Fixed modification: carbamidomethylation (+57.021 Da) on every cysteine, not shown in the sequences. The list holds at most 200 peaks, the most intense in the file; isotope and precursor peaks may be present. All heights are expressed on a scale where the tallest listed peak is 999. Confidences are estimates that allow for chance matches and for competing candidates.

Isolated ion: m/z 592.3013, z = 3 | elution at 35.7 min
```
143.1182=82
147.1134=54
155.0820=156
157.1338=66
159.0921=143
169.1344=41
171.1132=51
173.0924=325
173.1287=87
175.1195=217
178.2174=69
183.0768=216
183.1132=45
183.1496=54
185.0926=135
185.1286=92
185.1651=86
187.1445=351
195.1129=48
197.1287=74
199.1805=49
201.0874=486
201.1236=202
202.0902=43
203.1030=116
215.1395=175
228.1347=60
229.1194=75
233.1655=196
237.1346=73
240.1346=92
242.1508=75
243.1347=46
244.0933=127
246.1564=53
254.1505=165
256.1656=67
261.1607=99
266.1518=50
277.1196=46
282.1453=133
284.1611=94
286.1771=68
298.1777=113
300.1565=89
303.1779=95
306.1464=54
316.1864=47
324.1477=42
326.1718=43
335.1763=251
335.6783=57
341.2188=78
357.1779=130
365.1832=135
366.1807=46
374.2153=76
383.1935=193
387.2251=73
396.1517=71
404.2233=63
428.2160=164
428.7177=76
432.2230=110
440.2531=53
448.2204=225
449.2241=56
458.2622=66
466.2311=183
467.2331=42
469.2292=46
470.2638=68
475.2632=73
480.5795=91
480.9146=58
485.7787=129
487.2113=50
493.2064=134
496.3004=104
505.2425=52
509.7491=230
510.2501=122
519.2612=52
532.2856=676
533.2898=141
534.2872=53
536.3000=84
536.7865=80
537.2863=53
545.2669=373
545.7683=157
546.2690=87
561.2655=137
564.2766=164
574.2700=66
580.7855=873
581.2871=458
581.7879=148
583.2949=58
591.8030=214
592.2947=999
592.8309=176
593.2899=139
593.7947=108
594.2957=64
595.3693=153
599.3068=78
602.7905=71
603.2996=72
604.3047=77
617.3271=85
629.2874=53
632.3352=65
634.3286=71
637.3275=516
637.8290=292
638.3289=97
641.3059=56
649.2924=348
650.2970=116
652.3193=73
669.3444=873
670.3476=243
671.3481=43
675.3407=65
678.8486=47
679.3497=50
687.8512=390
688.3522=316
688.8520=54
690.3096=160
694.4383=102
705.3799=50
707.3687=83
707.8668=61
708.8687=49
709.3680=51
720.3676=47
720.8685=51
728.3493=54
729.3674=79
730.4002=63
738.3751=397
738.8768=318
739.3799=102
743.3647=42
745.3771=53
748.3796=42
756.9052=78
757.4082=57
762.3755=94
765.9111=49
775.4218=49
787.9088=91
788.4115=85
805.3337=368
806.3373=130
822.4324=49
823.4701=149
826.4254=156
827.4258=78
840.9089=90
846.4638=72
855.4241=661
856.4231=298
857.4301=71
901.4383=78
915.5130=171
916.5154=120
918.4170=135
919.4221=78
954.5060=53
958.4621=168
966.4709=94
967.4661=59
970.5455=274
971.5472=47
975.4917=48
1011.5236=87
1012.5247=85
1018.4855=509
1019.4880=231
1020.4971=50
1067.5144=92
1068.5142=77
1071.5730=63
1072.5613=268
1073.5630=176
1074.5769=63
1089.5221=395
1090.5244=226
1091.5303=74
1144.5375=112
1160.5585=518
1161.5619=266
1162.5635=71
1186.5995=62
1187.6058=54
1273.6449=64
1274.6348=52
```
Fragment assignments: y1 175.1195 | y2 246.1564 | y3 374.2153 | y4 475.2632 | y5 532.2856 | y6 669.3444 | y6^2+ 335.1763 | y7 855.4241 | y7^2+ 428.2160 | y8 1018.4855 | y8^2+ 509.7491 | y9 1089.5221 | y9^2+ 545.2669 | y10 1160.5585 | y10^2+ 580.7855 | y11 1273.6449 | y11^2+ 637.3275 | y12^2+ 687.8512 | y13^2+ 738.3751 | y14^2+ 787.9088 | b2 201.0874 | b3 300.1565 | y6-NH3 652.3193 | y6-H2O^2+ 326.1718 | y12-H2O^2+ 678.8486 | y13-H2O^2+ 729.3674 | b2-H2O 183.0768 | b3-H2O 282.1453 | b4-H2O 383.1935 | a2 173.0924 | AV-CO internal 143.1182 | IA-CO internal 157.1338 | AV internal 171.1132 | VT-CO internal 173.1287 | VT-H2O internal 183.1132 | TT-H2O internal 185.0926 | IA internal 185.1286 | TI-CO internal 187.1445 | TI-H2O internal 197.1287 | VT internal 201.1236 | TT internal 203.1030 | TI internal 215.1395 | IAA internal 256.1656 | TIA internal 286.1771 | TTI-H2O internal 298.1777 | AAY internal 306.1464 | TTI internal 316.1864 | WH internal 324.1477 | TTIA internal 387.2251 | YWH internal 487.2113 | imm(W) 159.0921 | b2 isotope 202.0902 | y6^2+ isotope 335.6783 | y7^2+ isotope 428.7177 | y8^2+ isotope 510.2501 | y5 isotope 533.2898 | y9^2+ isotope 545.7683 | y9^2+ 2nd isotope 546.2690 | y10^2+ isotope 581.2871 | y10^2+ 2nd isotope 581.7879 | y11^2+ isotope 637.8290 | y11^2+ 2nd isotope 638.3289 | y6 isotope 670.3476 | y6 2nd isotope 671.3481 | y12-H2O^2+ isotope 679.3497 | y12^2+ isotope 688.3522 | y12^2+ 2nd isotope 688.8520 | y13^2+ isotope 738.8768 | y13^2+ 2nd isotope 739.3799 | y14^2+ isotope 788.4115 | y7 isotope 856.4231 | y7 2nd isotope 857.4301 | y8 isotope 1019.4880 | y8 2nd isotope 1020.4971 | y9 isotope 1090.5244 | y9 2nd isotope 1091.5303 | y10 isotope 1161.5619 | y10 2nd isotope 1162.5635
Best match: EAVTTIAAYWHGTQAR (very high, 99%)
Modified residues: none
Molecular formula: C79H119N23O24
Error: +1.3 ppm
Share of listed intensity explained: 55%
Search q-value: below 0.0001
Source protein: Unconventional myosin-Ib (MYO1B, O43795)
Position in protein: 781-796
Organism: Homo sapiens

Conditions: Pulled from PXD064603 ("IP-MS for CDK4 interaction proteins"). Sample origin: Homo sapiens. Flag immunoprecipitation-mass spectrometry was used to find proteins that interact with CDK4, seeking deubiquitinases that control CDK4 stability. HEK-293T cells were transfected with Flag-tagged CDK4 or an empty Flag vector and the anti-Flag pull-downs were compared. Experimental condition: strain: HEK-293T; material: cells; genotype: Flag empty vector; treatment: anti-Flag immunoprecipitation; time: 48 h after transfection; extract: Flag M2-agarose pull-down, SDS-PAGE. Cleaved with trypsin. Spectra from Orbitrap Fusion Lumos, fragmentation method HCD.